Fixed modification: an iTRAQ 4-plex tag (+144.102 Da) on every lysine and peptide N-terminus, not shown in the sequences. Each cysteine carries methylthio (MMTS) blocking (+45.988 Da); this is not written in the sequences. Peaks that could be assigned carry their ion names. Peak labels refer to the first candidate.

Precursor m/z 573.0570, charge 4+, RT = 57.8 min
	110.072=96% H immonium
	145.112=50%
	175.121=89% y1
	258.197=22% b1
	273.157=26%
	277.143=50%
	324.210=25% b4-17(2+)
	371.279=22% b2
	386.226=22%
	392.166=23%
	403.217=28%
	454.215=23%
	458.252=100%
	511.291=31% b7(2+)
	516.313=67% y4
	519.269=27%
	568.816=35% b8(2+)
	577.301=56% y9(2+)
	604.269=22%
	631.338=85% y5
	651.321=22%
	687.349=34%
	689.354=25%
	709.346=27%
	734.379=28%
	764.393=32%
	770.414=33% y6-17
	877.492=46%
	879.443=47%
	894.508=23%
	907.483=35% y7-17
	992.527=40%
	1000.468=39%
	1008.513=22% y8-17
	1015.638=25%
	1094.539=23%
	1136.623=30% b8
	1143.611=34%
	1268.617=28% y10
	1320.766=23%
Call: ILHREIDDQTHRDIIDR (0.90)
Modified residues: only the fixed ones | Calculated monoisotopic mass: 2288.2107 Da | Error: -5.2 ppm | Share of listed intensity explained: 45% | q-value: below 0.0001 | Organism: Acidithiobacillus ferrooxidans | Residues whose order the peaks leave open: H3-D7, Q9-R12, I14-D16

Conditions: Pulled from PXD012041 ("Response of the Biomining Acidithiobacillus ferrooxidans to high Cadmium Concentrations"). The analysed material came from Acidithiobacillus ferrooxidans ATCC 53993. Proteins were proteolysed with trypsin. Measured on TripleTOF 5600.